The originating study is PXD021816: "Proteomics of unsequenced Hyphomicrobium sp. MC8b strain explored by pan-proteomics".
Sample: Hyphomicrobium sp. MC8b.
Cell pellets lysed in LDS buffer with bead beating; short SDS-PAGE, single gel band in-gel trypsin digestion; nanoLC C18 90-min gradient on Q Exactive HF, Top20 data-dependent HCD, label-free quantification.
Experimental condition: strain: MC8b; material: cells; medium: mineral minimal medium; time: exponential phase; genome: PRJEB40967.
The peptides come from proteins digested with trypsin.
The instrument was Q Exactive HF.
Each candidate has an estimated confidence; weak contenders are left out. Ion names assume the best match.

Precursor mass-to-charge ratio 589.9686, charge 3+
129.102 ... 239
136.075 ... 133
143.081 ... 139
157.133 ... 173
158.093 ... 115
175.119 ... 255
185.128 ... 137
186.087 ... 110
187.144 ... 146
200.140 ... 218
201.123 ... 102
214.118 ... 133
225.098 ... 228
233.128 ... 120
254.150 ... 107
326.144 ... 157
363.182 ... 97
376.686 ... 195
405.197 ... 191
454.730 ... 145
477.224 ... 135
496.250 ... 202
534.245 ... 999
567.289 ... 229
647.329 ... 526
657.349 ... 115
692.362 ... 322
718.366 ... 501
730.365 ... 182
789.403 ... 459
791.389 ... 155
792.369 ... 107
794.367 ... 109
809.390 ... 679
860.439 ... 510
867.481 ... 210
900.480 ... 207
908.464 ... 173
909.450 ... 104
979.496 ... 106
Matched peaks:
* 175.119 = y1
* 363.182 = y3
* 477.224 = y4
* 534.245 = y5
* 647.329 = y6
* 718.366 = y7
* 789.403 = y8
* 860.439 = y9
* 225.098 = b2
* 326.144 = b3
* 496.250 = b5
* 567.289 = b6
* 376.686 = b8(2+)
* 809.390 = b9
* 405.197 = b9(2+)
* 908.464 = b10
* 454.730 = b10(2+)
* 979.496 = b11
* 158.093 = y1-NH3
* 792.369 = b9-NH3
* 143.081 = internal AA
* 157.133 = internal AL-CO
* 185.128 = internal AL
* 186.087 = internal QG
* 201.123 = internal TV
* 214.118 = internal GGV
Candidate: SHTVAAQGGVAAALGNMGR [0.99]
Modified residues: none
Molecular formula: C72H122N26O24S
Calculated mass: 1766.8846 Da
Intensity explained: 74%
Cleavages seen: 14 of 18
Source protein: Succinate dehydrogenase flavoprotein subunit (SAMN04488557_3287, A0A1I7NSN5)
Precursor neutral mass: 1766.884 Da
Residues the ladder does not order: S1-H2, V4-A5, Q7-G8, M17-G18